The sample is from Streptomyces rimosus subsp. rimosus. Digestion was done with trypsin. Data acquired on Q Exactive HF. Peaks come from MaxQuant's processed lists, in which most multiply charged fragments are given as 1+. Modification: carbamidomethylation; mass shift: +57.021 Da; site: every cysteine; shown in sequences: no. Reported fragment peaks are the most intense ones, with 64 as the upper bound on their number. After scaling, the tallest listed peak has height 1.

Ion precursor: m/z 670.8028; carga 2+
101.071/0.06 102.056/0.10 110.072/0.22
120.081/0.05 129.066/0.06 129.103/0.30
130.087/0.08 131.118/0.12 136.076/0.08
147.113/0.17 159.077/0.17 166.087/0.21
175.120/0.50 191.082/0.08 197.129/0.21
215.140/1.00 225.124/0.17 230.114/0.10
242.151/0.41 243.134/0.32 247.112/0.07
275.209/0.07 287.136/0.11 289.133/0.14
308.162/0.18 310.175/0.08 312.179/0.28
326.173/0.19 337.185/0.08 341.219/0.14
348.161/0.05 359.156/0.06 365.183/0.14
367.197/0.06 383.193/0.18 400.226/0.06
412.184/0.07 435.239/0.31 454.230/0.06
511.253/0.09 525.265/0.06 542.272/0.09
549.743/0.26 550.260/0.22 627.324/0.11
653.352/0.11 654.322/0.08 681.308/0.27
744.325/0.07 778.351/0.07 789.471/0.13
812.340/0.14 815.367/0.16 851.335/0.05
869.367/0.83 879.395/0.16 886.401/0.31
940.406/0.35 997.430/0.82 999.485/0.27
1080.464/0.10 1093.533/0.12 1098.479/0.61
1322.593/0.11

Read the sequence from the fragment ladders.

Precursor: m/z 670.8028; charge: 2+; neutral mass: 1339.591 Da.

In the y series, reading runs from the C-terminus and begins at water plus a proton (19.018):
y1 147.113: +128.095 = K
y2 275.209: +128.096 = K
y3 435.239: +160.030 = C(+57.02)
y4 550.260: +115.021 = D
y5 681.308: +131.048 = M
y6 812.340: +131.032 = M
y7 869.367: +57.027 = G
y8 940.406: +71.039 = A
y9 997.430: +57.024 = G
y10 1098.479: +101.049 = T
Between the last y ion and the whole peptide (MH+): 242.12 = a gap that could be E + L/I, or K + N, or N + Q

These singly charged ions give only part of the sequence: (242.12 Da)TGAGMMDCKK.

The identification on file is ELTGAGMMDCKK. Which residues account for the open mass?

EL accounts for the 242.12 gap (calc. 242.127).
Whole peptide: calculated 1339.593 Da, measured 1339.591.

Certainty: almost certain
Labelled peaks: 101.071: GA-CO internal | 102.056: a1 | 129.066: GA internal | 129.103: y1-H2O | 130.087: y1-NH3 | 147.113: y1 | 159.077: TG internal | 215.140: a2 | 225.124: b2-H2O | 230.114: TGA internal | 243.134: b2 | 275.209: y2 | 287.136: TGAG internal | 289.133: CK internal | 326.173: b3-H2O | 383.193: b4-H2O | 435.239: y3 | 454.230: b5-H2O | 511.253: b6-H2O | 549.743: y10++ | 550.260: y4 | 681.308: y5 | 812.340: y6 | 869.367: y7 | 940.406: y8 | 997.430: y9 | 1080.464: y10-H2O | 1098.479: y10